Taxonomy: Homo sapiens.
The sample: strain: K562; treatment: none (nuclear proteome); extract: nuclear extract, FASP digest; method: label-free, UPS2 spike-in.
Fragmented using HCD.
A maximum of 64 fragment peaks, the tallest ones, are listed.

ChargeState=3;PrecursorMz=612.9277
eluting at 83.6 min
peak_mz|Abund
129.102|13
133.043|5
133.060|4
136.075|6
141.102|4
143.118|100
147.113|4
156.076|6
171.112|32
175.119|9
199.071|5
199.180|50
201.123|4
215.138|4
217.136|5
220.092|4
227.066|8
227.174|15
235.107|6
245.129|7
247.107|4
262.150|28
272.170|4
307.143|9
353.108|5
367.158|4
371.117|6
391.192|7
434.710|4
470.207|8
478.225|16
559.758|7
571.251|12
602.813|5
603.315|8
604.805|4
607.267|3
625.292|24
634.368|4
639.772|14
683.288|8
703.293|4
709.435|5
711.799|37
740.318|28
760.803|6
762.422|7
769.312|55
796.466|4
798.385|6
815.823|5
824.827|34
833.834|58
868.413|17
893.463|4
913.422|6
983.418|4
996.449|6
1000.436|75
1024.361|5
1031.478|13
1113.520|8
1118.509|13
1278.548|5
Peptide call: GLEDGSC(cam)SYKDFSESR (secure, 99%)
Modifications: carbamidomethylation on C7
Formula: C75H113N21O31S
Precursor error: -1.1 ppm
Intensity explained: 61%
Organism: Homo sapiens
Measured neutral mass: 1835.761 Da
Assignments: a2 (143.118), y14++ (833.834), y13++ (769.312), y12++ (711.799), y14-H2O++ (824.827), b2 (171.112), y6 (740.318), y2 (262.150), y5 (625.292), y7 (868.413), y4 (478.225), y10++ (639.772), y9 (1118.509), y8 (1031.478), y1 (175.119), y11++ (683.288), y9++ (559.758), y3 (391.192), y13-NH3++ (760.803), internal-FS (235.107), Y immonium (136.075), C(cam) immonium (133.043), y10 (1278.548), y12-NH3++ (703.293), y7++ (434.710)